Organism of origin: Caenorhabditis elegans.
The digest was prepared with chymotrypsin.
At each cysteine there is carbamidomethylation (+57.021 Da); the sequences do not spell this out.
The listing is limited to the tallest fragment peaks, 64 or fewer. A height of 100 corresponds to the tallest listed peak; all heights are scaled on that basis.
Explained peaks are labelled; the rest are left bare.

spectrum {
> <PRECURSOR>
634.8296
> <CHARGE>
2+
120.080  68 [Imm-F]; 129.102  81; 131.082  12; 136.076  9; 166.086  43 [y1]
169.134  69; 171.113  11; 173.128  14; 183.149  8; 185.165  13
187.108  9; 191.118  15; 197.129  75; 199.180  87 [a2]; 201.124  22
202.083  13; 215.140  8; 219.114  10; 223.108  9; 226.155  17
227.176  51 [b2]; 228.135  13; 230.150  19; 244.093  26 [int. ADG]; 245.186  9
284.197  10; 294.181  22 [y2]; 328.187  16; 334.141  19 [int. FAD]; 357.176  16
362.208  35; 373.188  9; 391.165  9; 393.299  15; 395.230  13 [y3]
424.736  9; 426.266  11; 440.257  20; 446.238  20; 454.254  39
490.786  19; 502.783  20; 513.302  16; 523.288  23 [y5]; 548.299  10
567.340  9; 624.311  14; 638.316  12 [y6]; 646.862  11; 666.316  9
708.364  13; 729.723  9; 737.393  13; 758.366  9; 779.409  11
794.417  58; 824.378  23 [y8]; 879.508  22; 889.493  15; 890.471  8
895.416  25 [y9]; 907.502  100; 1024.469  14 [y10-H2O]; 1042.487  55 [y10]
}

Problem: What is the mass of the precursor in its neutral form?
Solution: 1267.645 Da, i.e. (m/z − 1.00728) × 2.

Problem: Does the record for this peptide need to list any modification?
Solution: Modifications to report: none.

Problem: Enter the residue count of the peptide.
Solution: Length: 12 residues.

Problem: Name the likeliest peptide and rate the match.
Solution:
1. ILFADADGATKF - 99%

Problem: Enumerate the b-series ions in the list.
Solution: b2.

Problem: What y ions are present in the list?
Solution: y1, y2, y3, y5, y6, y8, y9 and y10.